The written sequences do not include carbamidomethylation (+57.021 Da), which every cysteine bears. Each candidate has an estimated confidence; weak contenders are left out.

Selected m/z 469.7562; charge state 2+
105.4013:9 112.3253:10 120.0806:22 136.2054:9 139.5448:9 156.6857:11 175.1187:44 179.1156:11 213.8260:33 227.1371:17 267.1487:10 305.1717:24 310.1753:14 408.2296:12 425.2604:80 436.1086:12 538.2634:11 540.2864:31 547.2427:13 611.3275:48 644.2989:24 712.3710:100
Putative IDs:
1. (ac)-AITADHIR	0.99
PTMs: acetylation on the N-terminus
Chemical formula: C40H67N13O13
Calculated monoisotopic mass: 937.4981 Da
Matched intensity: 62%
Cleavages seen: 5 of 7
Protein match: BolA family member 2 (A0AAQ4R0N7)
Protein's organism: Gasterosteus aculeatus
Neutral mass: 937.498 Da
Order taken from the database: A1-I2, H6-I7
What each peak is: 712.3710 y6, 425.2604 y3, 611.3275 y5, 175.1187 y1, 540.2864 y4, 227.1371 b2, 310.1753 b3-H2O, 408.2296 y3-NH3

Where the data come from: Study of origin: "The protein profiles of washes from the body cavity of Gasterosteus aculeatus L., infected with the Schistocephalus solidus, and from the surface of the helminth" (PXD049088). The study's record names Gasterosteus aculeatus and Schistocephalus solidus. Recorded for this sample: setting: wild-caught, freshwater lake. Digestion enzyme: trypsin. Instrument | Q Exactive HF-X.